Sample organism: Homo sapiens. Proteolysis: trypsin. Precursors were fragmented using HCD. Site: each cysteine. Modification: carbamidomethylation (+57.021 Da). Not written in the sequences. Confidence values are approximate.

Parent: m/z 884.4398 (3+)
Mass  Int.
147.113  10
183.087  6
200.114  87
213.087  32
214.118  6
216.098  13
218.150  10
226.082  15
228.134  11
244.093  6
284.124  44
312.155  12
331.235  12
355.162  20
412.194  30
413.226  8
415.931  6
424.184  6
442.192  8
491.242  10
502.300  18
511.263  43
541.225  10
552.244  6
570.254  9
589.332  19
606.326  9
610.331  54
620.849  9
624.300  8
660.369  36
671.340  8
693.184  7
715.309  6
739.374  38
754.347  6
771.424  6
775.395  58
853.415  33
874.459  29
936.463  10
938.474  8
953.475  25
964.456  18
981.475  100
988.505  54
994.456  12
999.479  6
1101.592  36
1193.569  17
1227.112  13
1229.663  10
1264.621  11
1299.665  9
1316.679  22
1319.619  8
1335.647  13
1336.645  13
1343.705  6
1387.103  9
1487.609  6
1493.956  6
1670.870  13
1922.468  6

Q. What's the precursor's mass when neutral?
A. 2650.298 Da. Working: subtract the proton mass 1.00728 from the m/z, then multiply by 3.

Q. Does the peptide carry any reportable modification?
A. The answer is yes: carbamylation on the N-terminus.

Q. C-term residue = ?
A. Lysine, symbol K.

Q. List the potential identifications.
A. [Carbamyl]-RPDVVENQPDAASQLNVDASGNLAK
Certainty: near certain

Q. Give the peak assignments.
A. 981.475: b8; 200.114: b1; 775.395: y8; 610.331: b5; 988.505: y10; 284.124: internal PDA; 511.263: b4; 739.374: b6; 1101.592: y11; 660.369: y7; 853.415: b7; 213.087: internal PD; 412.194: b3; 874.459: y9; 953.475: a8; 1316.679: y13; 355.162: internal PDAA; 589.332: y6; 964.456: b8-NH3; 502.300: y5; 226.082: internal EN-H2O; 216.098: internal SQ; 312.155: internal PDV; 331.235: y3; 228.134: internal LN; 491.242: b8++; 147.113: y1; 218.150: y2; 1299.665: y13-NH3; 570.254: internal PDAASQ; 606.326: y12-H2O++; 442.192: internal PDAAS; 214.118: internal NV; 244.093: internal EN